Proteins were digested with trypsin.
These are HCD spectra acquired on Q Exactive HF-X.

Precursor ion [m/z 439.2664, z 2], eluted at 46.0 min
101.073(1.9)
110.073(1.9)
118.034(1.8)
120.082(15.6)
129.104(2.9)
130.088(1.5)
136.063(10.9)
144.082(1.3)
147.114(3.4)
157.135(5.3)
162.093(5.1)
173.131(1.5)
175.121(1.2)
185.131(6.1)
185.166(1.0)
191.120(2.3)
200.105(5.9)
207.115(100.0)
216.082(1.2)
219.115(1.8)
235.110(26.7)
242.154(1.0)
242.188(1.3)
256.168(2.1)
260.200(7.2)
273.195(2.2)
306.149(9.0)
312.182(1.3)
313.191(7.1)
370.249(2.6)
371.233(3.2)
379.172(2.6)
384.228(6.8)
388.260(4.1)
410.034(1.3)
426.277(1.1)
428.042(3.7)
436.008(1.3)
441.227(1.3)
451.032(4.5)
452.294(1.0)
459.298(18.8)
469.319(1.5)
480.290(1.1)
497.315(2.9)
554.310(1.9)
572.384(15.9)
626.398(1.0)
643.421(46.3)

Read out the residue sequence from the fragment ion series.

At charge 2+, a precursor m/z of 439.2664 gives a neutral mass of 876.518 Da.

Starting from water plus a proton (19.018), the y series reads from the C-terminus:
y1 147.114: +128.096 = K
y2 260.200: +113.086 = L/I
y3 388.260: +128.060 = Q
y4 459.298: +71.038 = A
y5 572.384: +113.086 = L/I
y6 643.421: +71.037 = A
Last y ion to MH+: 234.10 = a gap, perhaps A + Y, or F + S, or H + P

Reading from the N-terminal end, the b series starts at a proton (1.007):
b2 235.110: +234.103 = a gap, perhaps A + Y, or F + S, or H + P
b3 306.149: +71.039 = A

Sequence with mass gaps: [234.103 Da]ALAQLK. I and L are not distinguished.

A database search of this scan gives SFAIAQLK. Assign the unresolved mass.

SF weighs 234.100, for the gap of 234.103.
Total: 876.507 Da calculated, 876.518 Da from the precursor.

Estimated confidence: confident
Peak labels: 101.073 = immonium Q, 120.082 = immonium F, 129.104 = y1-H2O, 130.088 = y1-NH3, 147.114 = y1, 157.135 = int AI-CO, 185.131 = int AI, 191.120 = int FA-CO, 200.105 = int AQ, 207.115 = a2, 219.115 = int FA, 235.110 = b2, 242.154 = int QL, 242.188 = y2-H2O, 256.168 = int AIA, 260.200 = y2, 306.149 = b3, 313.191 = int IAQ, 370.249 = y3-H2O, 371.233 = y3-NH3, 384.228 = int AIAQ, 388.260 = y3, 426.277 = int IAQL, 459.298 = y4, 572.384 = y5, 626.398 = y6-NH3, 643.421 = y6